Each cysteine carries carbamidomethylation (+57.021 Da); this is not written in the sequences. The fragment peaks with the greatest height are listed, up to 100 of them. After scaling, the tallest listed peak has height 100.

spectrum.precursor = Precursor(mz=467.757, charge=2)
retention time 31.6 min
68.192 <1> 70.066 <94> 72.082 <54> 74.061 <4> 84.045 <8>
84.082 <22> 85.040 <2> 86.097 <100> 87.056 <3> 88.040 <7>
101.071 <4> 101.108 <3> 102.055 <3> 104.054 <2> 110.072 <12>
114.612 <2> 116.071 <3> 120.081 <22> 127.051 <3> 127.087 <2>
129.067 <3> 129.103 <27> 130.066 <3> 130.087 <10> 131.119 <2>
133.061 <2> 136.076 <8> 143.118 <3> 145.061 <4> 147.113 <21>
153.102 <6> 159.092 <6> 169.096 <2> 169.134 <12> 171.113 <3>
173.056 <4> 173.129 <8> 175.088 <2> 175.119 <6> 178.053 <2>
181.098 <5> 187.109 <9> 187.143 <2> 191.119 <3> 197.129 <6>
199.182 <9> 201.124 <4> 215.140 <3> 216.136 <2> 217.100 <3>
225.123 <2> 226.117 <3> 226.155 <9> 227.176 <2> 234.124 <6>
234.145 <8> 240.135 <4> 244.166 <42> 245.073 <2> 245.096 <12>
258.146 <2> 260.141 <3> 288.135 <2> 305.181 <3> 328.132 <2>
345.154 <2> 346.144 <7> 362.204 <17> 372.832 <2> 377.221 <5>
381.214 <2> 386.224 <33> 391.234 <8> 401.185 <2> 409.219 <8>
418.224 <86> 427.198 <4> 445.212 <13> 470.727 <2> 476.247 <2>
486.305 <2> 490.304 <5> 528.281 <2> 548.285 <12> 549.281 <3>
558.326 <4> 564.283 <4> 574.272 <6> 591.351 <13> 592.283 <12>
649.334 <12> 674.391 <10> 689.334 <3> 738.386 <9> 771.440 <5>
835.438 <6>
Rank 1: VPM[Oxidation]TVFPK
Confidence: secure, 99%
Runners-up: n/a
Modifications: oxidation on M3; Molecular formula: C44H71N9O11S; Calculated monoisotopic mass: 933.4994 Da; Backbone bonds with an ion: 7 of 7; Source protein: Uroporphyrinogen decarboxylase (FUG_LOCUS580641, A0A2H3FUA0); Protein positions: 255-262; Organism: Gibberella zeae; Precursor neutral mass: 933.499 Da; Order not shown by the fragments: none
Annotation:
imm. P: 70.066
imm. V: 72.082
imm. T: 74.061
imm. K-17: 84.082
imm. K: 101.108
imm. M: 104.054
imm. F: 120.081
y1-18: 129.103
y1-17: 130.087
y1: 147.113
a2: 169.134
int. TV-28: 173.129
b2: 197.129
int. TV: 201.124
int. PM[Oxidation]-28: 217.100
y2-18: 226.155
y2: 244.166
int. PM[Oxidation]: 245.096
int. PM[Oxidation]T-18: 328.132
int. PM[Oxidation]T: 346.144
b4-64: 381.214
y7-64^2: 386.224
y3: 391.234
y7-18^2: 409.219
y7^2: 418.224
b4-18: 427.198
b4: 445.212
y4: 490.304
y5: 591.351
int. PM[Oxidation]TVF: 592.283
y6-64: 674.391
int. PM[Oxidation]TVFP: 689.334
y6: 738.386
y7-64: 771.440
y7: 835.438
Likely also present: DGLTWGASK (2+), giving b2 173.056, y2 234.145, y3 305.181, y4 362.204, y5 548.285, y6 649.334

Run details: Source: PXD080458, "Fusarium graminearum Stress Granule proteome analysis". The sample derives from Fusarium graminearum. Conditions of this sample: extract: stress granule-enriched fraction. The digest was prepared with trypsin. For these measurements the instrument was Q Exactive.